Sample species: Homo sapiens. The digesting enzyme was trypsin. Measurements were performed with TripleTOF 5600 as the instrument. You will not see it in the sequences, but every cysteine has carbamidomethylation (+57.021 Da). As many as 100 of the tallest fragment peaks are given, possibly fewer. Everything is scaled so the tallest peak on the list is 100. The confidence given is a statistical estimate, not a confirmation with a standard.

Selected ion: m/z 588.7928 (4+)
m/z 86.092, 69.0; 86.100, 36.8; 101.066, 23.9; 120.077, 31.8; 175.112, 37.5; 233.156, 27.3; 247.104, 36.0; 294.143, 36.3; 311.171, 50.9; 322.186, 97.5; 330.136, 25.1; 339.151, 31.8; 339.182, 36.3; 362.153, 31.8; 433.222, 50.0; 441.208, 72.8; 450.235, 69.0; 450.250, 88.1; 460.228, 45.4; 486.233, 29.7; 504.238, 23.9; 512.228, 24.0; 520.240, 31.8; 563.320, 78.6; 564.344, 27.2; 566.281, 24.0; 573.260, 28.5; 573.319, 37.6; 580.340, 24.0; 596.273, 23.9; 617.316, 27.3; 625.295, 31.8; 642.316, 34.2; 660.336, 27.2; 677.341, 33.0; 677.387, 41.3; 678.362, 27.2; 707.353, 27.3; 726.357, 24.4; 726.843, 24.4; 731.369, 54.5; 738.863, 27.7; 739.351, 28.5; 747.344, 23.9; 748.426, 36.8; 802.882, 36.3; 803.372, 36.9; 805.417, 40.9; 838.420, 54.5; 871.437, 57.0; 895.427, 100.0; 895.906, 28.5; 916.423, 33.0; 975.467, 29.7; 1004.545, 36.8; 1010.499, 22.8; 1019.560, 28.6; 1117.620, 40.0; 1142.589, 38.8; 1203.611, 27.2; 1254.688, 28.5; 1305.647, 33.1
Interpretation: [Gln->pyro-Glu]-QNLFTTWSHHLQQANIQFR, 99%
Formula: C107H154N32O29 | Calculated mass: 2351.1559 Da | Precursor mass error: -5.9 ppm | Protein match: Cytoplasmic dynein 1 heavy chain 1 (DYNC1H1, Q14204) | Location: 3526-3544 | Species: Homo sapiens
Peak assignments: imm(L/I) at 86.100, a3 at 311.171, y2 at 322.186, y3-NH3 at 433.222, y3 at 450.250, b4 at 486.233, internal TWSH at 512.228, y4 at 563.320, y5-NH3 at 660.336, y5 at 677.387, y12-NH3^2 at 731.369, b12^2 at 738.863, y6 at 748.426, b13^2 at 802.882, b14^2 at 838.420, b15^2 at 895.427, y8 at 1004.545, y9 at 1117.620, y10 at 1254.688